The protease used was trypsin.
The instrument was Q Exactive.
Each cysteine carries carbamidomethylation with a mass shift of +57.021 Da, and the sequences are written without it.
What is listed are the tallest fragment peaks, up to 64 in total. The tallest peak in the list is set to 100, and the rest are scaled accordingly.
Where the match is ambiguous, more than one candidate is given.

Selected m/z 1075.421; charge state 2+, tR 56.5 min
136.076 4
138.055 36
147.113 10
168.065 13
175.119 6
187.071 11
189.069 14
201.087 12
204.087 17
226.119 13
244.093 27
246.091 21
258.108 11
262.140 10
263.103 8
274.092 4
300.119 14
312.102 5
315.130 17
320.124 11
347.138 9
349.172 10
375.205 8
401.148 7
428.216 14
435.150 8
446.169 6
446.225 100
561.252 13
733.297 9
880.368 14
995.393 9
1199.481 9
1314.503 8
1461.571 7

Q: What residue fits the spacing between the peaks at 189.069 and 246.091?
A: The gap comes to 57.022. The residue that fits is glycine (G), residue mass 57.021.

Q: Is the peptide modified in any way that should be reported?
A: No, none.

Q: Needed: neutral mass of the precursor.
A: Evaluating 2 × (m/z − 1.00728) gives 2148.827 Da.

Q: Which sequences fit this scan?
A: MGGEAGDAFDGFDFGDDPSDK
Est. probability: 99%

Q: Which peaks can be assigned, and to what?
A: 147.113 -> y1 +K | 262.140 -> y2 +D | 349.172 -> y3 +S | 446.225 -> y4 +P | 561.252 -> y5 +D | 733.297 -> y7 +GD | 880.368 -> y8 +F | 995.393 -> y9 +D | 1199.481 -> y11 +GF | 1314.503 -> y12 +D | 1461.571 -> y13 +F | 189.069 -> b2 +MG | 246.091 -> b3 +G | 446.169 -> b5 +EA | 428.216 -> y4-H2O | 187.071 -> internal-GE | 201.087 -> internal-EA | 244.093 -> internal-GGE | 258.108 -> internal-GEA | 263.103 -> internal-FD | 300.119 -> internal-DPS | 315.130 -> internal-GGEA | 320.124 -> internal-FDG | 435.150 -> internal-DGFD

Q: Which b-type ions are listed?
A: b2, b3 and b5.

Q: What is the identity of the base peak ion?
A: m/z 446.225 is labelled y4, which refers to the last 4 residues (PSDK), charge 1+.

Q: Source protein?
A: Fibrinogen gamma chain (FGG, F6W2Y1), residues 315 to 335.